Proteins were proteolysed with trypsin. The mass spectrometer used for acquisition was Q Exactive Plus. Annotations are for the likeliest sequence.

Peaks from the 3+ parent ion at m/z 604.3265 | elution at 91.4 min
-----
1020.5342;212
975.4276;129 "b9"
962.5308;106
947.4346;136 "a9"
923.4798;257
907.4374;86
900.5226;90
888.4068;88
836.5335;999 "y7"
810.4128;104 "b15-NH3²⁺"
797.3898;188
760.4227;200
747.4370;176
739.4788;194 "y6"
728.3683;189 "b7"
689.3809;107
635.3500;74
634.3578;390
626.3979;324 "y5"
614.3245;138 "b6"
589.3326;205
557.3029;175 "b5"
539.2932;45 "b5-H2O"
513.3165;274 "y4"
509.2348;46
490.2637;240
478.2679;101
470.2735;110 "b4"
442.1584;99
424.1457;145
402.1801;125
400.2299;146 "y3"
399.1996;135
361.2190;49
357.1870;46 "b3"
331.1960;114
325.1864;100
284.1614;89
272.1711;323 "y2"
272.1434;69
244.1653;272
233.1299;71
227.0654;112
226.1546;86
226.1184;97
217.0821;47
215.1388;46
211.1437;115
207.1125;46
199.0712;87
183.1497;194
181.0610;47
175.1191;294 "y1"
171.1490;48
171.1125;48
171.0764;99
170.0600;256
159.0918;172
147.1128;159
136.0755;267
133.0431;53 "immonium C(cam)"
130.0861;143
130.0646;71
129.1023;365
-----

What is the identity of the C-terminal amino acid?
Arginine (R).

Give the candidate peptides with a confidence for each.
1) RAELSGNC[Carbamidomethyl]SPLLIQPR, probability 99%

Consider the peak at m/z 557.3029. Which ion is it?
Identity of m/z 557.3029: b5 - the first 5 residues (RAELS), charge 1+.

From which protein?
Rho GTPase-activating protein 39 (Arhgap39, P59281), residues 274 to 289.